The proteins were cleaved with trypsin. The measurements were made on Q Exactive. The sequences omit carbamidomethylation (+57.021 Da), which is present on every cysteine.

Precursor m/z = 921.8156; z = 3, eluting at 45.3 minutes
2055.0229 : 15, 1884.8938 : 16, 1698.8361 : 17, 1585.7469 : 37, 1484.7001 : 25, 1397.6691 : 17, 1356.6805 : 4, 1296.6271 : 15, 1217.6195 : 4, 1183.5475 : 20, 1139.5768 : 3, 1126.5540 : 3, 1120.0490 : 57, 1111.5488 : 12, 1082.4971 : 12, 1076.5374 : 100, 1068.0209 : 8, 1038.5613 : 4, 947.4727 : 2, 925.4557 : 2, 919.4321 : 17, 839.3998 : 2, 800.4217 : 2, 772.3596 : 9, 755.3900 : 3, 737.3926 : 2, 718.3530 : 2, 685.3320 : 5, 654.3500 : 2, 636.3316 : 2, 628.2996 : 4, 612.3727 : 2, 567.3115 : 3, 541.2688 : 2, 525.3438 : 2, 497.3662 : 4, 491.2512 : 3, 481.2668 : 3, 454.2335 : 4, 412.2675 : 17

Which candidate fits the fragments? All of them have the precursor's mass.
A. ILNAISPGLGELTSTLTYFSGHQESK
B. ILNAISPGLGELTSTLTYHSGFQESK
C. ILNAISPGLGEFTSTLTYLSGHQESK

A.

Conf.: secure, 99%
Peak labels: 454.2335 is internal-PGLGE, 491.2512 is y4, 525.3438 is b5, 567.3115 is internal-PGLGEL, 612.3727 is b6, 628.2996 is y5, 685.3320 is y6, 772.3596 is y7, 919.4321 is y8, 1068.0209 is y20-NH3^2+, 1076.5374 is y20^2+, 1082.4971 is y9, 1111.5488 is y21-NH3^2+, 1120.0490 is y21^2+, 1183.5475 is y10, 1296.6271 is y11, 1397.6691 is y12, 1484.7001 is y13, 1585.7469 is y14, 1698.8361 is y15, 1884.8938 is y17, 2055.0229 is y19